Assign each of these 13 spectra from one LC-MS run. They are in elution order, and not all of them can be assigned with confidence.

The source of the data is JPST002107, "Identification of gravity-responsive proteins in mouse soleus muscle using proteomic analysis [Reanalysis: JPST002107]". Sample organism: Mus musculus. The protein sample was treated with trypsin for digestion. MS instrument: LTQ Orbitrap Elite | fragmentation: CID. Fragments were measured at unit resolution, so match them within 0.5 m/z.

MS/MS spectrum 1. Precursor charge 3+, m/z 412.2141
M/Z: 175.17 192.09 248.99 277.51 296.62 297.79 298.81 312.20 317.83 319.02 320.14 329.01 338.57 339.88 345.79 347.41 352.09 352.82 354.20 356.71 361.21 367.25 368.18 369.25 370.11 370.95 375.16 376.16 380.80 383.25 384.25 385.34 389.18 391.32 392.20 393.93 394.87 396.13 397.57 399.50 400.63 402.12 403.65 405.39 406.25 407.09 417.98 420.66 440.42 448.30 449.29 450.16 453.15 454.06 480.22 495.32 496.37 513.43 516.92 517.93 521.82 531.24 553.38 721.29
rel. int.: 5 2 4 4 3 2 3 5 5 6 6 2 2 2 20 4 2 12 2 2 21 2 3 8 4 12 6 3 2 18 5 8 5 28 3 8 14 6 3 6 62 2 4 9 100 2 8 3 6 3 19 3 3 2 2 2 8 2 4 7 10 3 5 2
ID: EAHK(cam)SEIAHR (confidence 50%) / EAHKSE(cam)IAHR (confidence 15%)
The site of the modification is ambiguous.
Ions assigned for the first candidate: parent-H2O³⁺ = 406.25, b6-H2O²⁺ = 361.21, y8³⁺ = 345.79, y7²⁺ = 449.29, y3 = 383.25, b9-H2O²⁺ = 521.82, y9³⁺ = 369.25, y4 = 496.37, y2 = 312.20, y3 iso1 = 384.25, y1 = 175.17

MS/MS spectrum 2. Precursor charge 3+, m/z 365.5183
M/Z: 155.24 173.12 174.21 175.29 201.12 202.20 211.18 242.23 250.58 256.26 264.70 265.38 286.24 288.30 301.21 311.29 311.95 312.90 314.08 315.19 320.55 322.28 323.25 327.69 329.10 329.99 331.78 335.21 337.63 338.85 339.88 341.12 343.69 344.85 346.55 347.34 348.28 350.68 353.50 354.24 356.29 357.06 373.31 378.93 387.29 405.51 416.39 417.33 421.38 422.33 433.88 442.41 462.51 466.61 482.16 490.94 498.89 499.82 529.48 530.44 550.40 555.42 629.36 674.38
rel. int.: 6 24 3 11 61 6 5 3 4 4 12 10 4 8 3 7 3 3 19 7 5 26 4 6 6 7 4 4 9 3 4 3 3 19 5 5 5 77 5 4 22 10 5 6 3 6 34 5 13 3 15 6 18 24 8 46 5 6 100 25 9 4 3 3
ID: unidentified

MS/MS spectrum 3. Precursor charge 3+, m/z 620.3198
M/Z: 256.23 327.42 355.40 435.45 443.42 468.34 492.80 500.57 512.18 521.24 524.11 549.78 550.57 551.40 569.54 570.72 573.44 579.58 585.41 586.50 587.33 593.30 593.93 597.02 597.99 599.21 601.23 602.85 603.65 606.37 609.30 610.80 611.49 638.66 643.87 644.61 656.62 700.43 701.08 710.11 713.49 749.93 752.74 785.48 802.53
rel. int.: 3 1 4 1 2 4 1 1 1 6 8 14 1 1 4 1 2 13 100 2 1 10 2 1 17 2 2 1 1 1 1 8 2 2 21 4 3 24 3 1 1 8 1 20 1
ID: AIAVLTSGGDAQGM(cam)NAAVR (confidence 25%) / AIAVLTSGGD(cam)AQGMNAAVR (confidence 10%)
The site of the modification is ambiguous.
Ions assigned for the first candidate: y6-H2O = 700.43, y12-H2O²⁺ = 593.30, b5 = 468.34, b6 = 569.54, b4 = 355.40, b6 iso1 = 570.72

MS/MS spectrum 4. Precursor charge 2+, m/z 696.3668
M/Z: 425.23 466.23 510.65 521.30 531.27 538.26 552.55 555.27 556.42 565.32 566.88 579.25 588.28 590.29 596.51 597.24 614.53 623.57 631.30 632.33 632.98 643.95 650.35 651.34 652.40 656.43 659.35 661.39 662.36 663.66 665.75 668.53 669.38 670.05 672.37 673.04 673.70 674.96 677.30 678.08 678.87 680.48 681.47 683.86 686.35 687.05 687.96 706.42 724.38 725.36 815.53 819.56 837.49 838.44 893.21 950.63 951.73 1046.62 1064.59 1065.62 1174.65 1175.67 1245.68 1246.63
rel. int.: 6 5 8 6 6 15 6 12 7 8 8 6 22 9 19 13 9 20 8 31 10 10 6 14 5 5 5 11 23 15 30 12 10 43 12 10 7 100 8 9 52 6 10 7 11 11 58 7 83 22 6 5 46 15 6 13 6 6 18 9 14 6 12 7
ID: unidentified

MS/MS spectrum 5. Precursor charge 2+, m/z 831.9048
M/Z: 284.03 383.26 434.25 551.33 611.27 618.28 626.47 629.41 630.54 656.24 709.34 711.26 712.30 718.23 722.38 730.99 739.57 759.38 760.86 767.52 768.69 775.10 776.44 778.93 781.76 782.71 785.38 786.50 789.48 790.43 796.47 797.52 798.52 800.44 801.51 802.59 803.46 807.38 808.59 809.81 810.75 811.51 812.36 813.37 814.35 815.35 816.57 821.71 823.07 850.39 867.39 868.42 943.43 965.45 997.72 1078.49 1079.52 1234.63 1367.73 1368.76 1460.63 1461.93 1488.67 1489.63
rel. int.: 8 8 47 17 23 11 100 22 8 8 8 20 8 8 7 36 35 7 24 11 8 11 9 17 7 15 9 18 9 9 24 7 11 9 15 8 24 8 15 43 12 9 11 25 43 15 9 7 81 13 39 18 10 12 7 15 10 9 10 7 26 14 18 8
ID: (cam)-GAPEGVIDRC(cam)NYVR (confidence 60%)
Ions assigned: y10²⁺ = 626.47, parent-H2O²⁺ = 823.07, y6 = 867.39, y12²⁺ = 739.57, y12-NH3 or a13 = 1460.63, b8 = 796.47, y5 = 711.26, b13 = 1488.67, y6 iso1 = 868.42, y4 = 551.33, y8-NH3 = 1078.49, y6-NH3 = 850.39, y7-NH3 = 965.45, y13²⁺ = 775.10, y8-NH3 iso1 = 1079.52, y10-NH3 = 1234.63, b13 iso1 = 1489.63, y5 iso1 = 712.30, b8 iso1 = 797.52

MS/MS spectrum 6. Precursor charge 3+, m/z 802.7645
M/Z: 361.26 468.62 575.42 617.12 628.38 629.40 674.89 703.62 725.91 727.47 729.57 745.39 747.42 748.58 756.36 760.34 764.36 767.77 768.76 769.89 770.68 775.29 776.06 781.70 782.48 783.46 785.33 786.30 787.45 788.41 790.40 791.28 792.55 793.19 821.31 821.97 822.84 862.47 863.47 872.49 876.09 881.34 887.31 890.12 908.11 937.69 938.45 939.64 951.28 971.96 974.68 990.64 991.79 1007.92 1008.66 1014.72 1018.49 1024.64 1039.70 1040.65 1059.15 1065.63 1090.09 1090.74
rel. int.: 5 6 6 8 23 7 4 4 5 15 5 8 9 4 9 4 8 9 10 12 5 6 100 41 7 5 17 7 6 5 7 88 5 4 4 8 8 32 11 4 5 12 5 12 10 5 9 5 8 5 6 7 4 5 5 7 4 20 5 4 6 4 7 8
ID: QVASM(ox)TKPTTIIEKN(deam)GDTITIK (confidence 85%)
Chemical formula: C103H180N26O37S; Precursor mass error: -0.3 ppm; Share of listed intensity explained: 16%; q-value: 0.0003
Ions assigned: y8 = 862.47, y20³⁺ = 727.47, y8 iso1 = 863.47, y7 = 747.42, b7-NH3 = 745.39, y9 = 990.64, y20²⁺ = 1090.09, y5 = 575.42, y17²⁺ = 937.69, y3 = 361.26, y7 iso1 = 748.58, y9 iso1 = 991.79

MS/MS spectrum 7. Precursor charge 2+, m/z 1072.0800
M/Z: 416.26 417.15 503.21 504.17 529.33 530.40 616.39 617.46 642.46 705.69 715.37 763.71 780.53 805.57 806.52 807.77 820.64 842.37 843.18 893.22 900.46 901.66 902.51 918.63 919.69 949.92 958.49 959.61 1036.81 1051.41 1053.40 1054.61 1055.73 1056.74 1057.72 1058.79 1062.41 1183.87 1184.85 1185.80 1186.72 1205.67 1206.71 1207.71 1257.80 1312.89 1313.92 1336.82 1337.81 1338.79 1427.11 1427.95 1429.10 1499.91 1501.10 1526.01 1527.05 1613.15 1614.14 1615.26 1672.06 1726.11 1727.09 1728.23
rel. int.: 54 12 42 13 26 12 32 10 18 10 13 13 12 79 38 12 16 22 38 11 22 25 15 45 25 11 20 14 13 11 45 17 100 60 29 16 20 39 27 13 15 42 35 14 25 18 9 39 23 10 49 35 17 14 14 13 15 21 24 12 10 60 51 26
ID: unidentified

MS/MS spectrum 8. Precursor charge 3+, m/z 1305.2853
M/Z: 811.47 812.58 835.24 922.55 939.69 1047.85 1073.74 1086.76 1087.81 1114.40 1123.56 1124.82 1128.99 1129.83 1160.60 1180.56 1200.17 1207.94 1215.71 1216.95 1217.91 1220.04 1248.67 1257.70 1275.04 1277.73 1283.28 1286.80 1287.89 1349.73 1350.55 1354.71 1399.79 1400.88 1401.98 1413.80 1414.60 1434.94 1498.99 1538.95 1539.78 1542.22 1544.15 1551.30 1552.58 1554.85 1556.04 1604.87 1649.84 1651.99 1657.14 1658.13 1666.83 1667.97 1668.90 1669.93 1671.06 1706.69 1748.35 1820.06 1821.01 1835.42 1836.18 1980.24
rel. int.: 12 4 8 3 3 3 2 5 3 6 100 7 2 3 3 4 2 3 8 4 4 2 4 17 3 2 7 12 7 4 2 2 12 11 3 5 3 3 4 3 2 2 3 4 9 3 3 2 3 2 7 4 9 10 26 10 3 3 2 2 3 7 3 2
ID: KYEATLEKC(cam)C(cam)AEANPPAC(cam)YGTVLAEFQPLVEEPK as its M+1 isotope (confidence 65%) / KYEATLEKC(cam)C(cam)AEAN(deam)PPAC(cam)YGTVLAEFQPLVEEPK (confidence 10%)
Ions assigned for the first candidate: b14 = 1668.90, b22²⁺ = 1257.70, y11 = 1286.80, y12 = 1399.79, y7 = 811.47, y12 iso1 = 1400.88, b14 iso1 = 1669.93, b14²⁺ = 835.24, y10 = 1215.71, b32²⁺ = 1835.42, y11 iso1 = 1287.89, y9 = 1086.76, y13 = 1498.99, y7 iso1 = 812.58, b24²⁺ = 1349.73, b13 = 1554.85, b13 iso1 = 1556.04, y16 iso1 = 1821.01, y8 = 939.69, y9 iso1 = 1087.81, y8-NH3 = 922.55, y16 = 1820.06, b11 = 1354.71, b19²⁺ = 1128.99, y17 = 1980.24

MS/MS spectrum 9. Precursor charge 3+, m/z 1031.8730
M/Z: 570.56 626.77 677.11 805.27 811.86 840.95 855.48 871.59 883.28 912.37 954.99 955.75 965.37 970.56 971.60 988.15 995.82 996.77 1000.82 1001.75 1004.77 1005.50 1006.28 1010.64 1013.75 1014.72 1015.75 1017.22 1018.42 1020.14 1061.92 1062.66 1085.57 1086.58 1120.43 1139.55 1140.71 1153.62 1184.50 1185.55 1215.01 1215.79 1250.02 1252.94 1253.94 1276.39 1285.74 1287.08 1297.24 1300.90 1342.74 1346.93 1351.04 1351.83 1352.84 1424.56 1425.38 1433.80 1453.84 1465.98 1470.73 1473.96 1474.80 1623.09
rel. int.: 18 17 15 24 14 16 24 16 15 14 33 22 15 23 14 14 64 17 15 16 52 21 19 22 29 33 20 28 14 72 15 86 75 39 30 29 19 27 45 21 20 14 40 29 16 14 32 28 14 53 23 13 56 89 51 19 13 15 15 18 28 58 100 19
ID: NIILEEGKEILVGDVGQTVDDPYTTFVK as its M+1 isotope (confidence 85%)
Chemical formula: C139H222N32O47; Share of listed intensity explained: 50%
Ions assigned: b12 = 1351.83, y9 = 1085.57, b19-H2O²⁺ = 995.82, b27²⁺ = 1473.96, b25²⁺ = 1351.04, b19²⁺ = 1004.77, b12 iso1 = 1352.84, y10 = 1184.50, b23²⁺ = 1250.02, y9 iso1 = 1086.58, b18²⁺ = 954.99, y11 = 1285.74, b10 = 1139.55, b11 = 1252.94, y13 = 1470.73, y7 = 855.48, y8 = 970.56, y10 iso1 = 1185.55, b10 iso1 = 1140.71, b15 = 1623.09, b26²⁺ or y26-H2O²⁺ = 1424.56, b10²⁺ = 570.56, y16²⁺ = 871.59, b11 iso1 = 1253.94, b16²⁺ = 840.95, b15²⁺ = 811.86, y8 iso1 = 971.60

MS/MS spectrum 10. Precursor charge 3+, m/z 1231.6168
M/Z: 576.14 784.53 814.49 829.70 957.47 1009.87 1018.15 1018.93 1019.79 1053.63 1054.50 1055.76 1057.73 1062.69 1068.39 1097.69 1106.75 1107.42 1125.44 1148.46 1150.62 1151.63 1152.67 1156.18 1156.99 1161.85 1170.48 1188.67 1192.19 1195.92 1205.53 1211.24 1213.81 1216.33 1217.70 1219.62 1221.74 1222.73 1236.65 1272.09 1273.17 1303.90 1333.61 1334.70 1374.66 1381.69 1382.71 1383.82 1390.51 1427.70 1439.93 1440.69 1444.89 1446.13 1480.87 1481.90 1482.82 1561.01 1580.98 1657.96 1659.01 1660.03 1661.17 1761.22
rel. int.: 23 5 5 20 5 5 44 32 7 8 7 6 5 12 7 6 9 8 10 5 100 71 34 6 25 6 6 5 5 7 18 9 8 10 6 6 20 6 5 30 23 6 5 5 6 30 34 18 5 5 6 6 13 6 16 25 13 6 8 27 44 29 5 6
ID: KC(cam)LGELIC(cam)TLNAANVPAGTEVVC(cam)APPTAYIDFAR as its M+1 isotope (confidence 70%) / KC(cam)LGELIC(cam)TLN(deam)AANVPAGTEVVC(cam)APPTAYIDFAR (confidence 10%) / KC(cam)LGELIC(cam)TLNAAN(deam)VPAGTEVVC(cam)APPTAYIDFAR (confidence 5%)
Ions assigned for the first candidate: y10 = 1150.62, y10 iso1 = 1151.63, y19²⁺ = 1018.15, y12 = 1381.69, b24²⁺ = 1272.09, b15 = 1657.96, y10²⁺ = 576.14, b15²⁺ = 829.70, y11 = 1221.74, y13 = 1480.87, b13 = 1444.89, b21²⁺ = 1106.75, y9 = 1053.63, y23²⁺ = 1195.92, y9 iso1 = 1054.50, y27²⁺ = 1439.93, y11 iso1 = 1222.73, b22²⁺ = 1156.18, b21-H2O²⁺ = 1097.69, y6 = 784.53, b8-NH3 = 957.47, b7 = 814.49, b10 = 1188.67

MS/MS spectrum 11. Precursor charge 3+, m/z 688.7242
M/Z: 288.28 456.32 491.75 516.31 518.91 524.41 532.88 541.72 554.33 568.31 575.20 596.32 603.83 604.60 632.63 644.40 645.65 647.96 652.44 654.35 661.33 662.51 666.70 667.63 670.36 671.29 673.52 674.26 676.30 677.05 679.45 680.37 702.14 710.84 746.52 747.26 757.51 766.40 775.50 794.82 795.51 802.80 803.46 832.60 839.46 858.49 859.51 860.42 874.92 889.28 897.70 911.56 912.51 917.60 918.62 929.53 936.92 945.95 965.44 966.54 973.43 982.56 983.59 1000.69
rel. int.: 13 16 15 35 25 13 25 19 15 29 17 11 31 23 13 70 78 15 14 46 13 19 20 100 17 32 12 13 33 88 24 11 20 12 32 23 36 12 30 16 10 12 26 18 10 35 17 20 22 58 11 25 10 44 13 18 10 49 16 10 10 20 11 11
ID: (cam)-LKQEYFVVAATLQDIIR (confidence 50%) / LK(cam)QEYFVVAATLQDIIR (confidence 20%)
The site of the modification is ambiguous.
Ions assigned for the first candidate: y5 = 644.40, b15²⁺ = 889.28, b16²⁺ = 945.95, b11²⁺ = 654.35, y6 = 757.51, y7 = 858.49, y4 = 516.31, b10²⁺ = 603.83, b9²⁺ = 568.31, b8²⁺ = 532.88, y8 = 929.53, b14²⁺ = 832.60, y7 iso1 = 859.51, b7 = 965.44, y2 = 288.28, b12²⁺ = 710.84, y12²⁺ = 673.52, y9 = 1000.69, b7 iso1 = 966.54

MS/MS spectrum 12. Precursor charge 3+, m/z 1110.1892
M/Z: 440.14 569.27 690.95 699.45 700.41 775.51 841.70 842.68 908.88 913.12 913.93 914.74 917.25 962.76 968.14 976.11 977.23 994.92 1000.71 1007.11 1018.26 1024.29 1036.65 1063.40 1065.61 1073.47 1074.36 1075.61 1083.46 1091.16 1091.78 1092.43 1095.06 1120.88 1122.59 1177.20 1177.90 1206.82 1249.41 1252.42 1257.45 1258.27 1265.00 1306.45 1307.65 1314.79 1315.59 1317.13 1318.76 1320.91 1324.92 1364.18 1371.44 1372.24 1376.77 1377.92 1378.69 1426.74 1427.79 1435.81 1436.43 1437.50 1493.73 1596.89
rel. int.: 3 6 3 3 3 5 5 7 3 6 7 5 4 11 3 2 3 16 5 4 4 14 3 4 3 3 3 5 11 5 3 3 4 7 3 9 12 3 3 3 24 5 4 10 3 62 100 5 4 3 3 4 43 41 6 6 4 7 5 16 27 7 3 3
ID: EEAQEIDC(cam)NDEAVFQAVDFSLKQFNPGVK as its M+1 isotope (confidence 90%)
Chemical formula: C145H219N37O51S; Share of listed intensity explained: 51%
Ions assigned: b11-H2O = 1315.59, y23²⁺ = 1314.79, y24²⁺ = 1371.44, y22²⁺ = 1257.45, y25²⁺ = 1435.81, y27³⁺ or b18-NH3²⁺ = 1024.29, y17²⁺ = 962.76, y23-NH3²⁺ = 1306.45, y21²⁺ = 1177.20, b5-H2O = 569.27, y16²⁺ = 913.12, y14²⁺ = 775.51, b4-H2O = 440.14

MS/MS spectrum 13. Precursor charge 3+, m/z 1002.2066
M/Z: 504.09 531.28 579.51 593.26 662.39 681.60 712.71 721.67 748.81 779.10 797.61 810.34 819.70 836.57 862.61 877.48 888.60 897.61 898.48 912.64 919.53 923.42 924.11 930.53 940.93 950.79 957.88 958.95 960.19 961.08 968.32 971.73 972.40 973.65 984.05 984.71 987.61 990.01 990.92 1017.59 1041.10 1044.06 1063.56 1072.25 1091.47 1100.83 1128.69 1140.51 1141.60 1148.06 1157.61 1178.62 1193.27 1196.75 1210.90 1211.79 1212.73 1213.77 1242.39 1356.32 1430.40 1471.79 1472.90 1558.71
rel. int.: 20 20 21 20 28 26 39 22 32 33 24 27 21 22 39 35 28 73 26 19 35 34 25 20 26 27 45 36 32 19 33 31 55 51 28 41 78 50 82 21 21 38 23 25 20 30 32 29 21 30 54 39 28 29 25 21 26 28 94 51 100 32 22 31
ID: (cam)-TIVAINKDPEAPIFQVADYGIVADLFK (confidence 20%) / TIVAINK(cam)DPEAPIFQVADYGIVADLFK (confidence 15%)
The site of the modification is ambiguous.
Ions assigned for the first candidate: b23²⁺ = 1242.39, b18²⁺ = 990.92, b16²⁺ = 897.61, b25²⁺ = 1356.32, y8 = 862.61, b20²⁺ = 1100.83, y10 = 1140.51, b16-H2O²⁺ = 888.60, b17-H2O²⁺ = 924.11, b19²⁺ = 1072.25, b7 = 797.61, y10 iso1 = 1141.60, y5 = 593.26, b20-H2O²⁺ = 1091.47, b8 = 912.64